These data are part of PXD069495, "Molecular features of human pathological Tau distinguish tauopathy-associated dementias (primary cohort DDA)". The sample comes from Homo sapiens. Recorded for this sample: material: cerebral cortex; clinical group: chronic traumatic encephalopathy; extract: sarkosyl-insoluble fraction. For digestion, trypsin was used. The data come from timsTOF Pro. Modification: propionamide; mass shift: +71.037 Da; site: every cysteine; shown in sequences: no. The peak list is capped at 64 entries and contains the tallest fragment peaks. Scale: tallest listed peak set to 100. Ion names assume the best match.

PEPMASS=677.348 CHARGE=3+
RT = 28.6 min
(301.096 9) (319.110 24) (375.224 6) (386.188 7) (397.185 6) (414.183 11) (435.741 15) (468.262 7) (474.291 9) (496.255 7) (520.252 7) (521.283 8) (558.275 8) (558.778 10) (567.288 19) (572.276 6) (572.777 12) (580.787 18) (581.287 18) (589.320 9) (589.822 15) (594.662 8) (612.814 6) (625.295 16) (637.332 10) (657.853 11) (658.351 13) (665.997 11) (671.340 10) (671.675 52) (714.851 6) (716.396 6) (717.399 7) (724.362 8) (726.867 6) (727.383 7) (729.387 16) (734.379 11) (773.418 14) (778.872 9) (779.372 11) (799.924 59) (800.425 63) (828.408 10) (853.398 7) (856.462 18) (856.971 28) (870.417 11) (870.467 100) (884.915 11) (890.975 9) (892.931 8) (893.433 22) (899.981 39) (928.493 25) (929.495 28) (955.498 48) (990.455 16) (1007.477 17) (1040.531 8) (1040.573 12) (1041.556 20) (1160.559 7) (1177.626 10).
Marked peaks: 375.224 (y3), 474.291 (y4), 716.396 (y7), 773.418 (y8), 870.467 (y9), 435.741 (y9++), 1040.573 (y10), 1177.626 (y11), 589.320 (y11++), 657.853 (y12++), 799.924 (y15++), 856.462 (y16++), 899.981 (y17++), 928.493 (y18++), 319.110 (b3), 853.398 (b8), 990.455 (b9), 1160.559 (b10), 580.787 (b10++), 714.851 (b14++), 778.872 (b15++), 828.408 (b16++), 892.931 (b17++), 890.975 (y17-H2O++), 301.096 (b3-H2O), 414.183 (b4-H2O), 572.276 (b10-NH3++), 671.340 (parent-H2O+++), 671.675 (parent-NH3+++), 397.185 (PGGGQ internal), 496.255 (PGGGQV internal), 581.287 (b10++ iso1), 658.351 (y12++ iso1), 779.372 (b15++ iso1), 800.425 (y15++ iso1), 856.971 (y16++ iso1)
Best hit: CGSLGNIHHK(ac)PGGGQVEVK
Chance of being right: 90%
Lower-ranked matches: none close
Modified residues: acetylation on K10
Elemental formula: C86H140N28O27S
Monoisotopic mass: 2029.0163 Da
Intensity explained: 65%
Protein: Microtubule-associated protein tau (MAPT, P10636)
Neutral mass: 2029.022 Da